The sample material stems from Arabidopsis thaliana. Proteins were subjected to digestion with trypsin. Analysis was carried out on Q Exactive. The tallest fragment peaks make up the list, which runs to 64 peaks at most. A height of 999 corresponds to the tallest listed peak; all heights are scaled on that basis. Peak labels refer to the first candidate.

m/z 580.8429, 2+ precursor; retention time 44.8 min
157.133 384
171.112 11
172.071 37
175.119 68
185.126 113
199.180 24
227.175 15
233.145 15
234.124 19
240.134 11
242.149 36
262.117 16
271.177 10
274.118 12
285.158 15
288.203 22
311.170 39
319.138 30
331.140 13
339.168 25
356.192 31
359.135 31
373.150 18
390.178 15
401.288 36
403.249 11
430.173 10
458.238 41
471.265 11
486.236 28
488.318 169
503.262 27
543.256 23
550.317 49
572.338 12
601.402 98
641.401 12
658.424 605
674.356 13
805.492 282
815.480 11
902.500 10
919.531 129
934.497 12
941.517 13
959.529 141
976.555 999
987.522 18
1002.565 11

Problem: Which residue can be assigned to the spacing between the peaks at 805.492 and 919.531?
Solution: For a gap of 114.039, the match is asparagine (N), with residue mass 114.043.

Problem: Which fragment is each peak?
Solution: 157.133 = a2, 171.112 = internal-IG, 172.071 = internal-GN, 175.119 = y1, 185.126 = b2, 199.180 = internal-LL-CO, 227.175 = internal-LL, 234.124 = internal-NF-CO, 242.149 = b3, 262.117 = internal-NF, 271.177 = y2-NH3, 285.158 = internal-IGN, 288.203 = y2, 319.138 = internal-GNF, 339.168 = b4-NH3, 356.192 = b4, 401.288 = y3, 403.249 = y7^2, 486.236 = b5-NH3, 488.318 = y4, 503.262 = b5, 543.256 = b6-NH3, 601.402 = y5, 641.401 = y6-NH3, 658.424 = y6, 805.492 = y7, 902.500 = y8-NH3, 919.531 = y8, 959.529 = y9-NH3, 976.555 = y9

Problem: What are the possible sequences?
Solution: AIGNFGLSLLR
Match confidence: confident, 99%

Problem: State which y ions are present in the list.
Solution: y1, y2, y3, y4, y5, y6, y7, y8 and y9.

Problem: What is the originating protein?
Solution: Methylthioribose-1-phosphate isomerase (At2g05830, Q9ZUG4), residues 148 to 158; the same sequence is also encoded elsewhere (other genes: 3).

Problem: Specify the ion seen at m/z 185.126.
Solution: Ion b2 is the peak at m/z 185.126: the first 2 residues (AI), charge 1+.

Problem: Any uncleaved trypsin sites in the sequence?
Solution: Missed cleavages: none.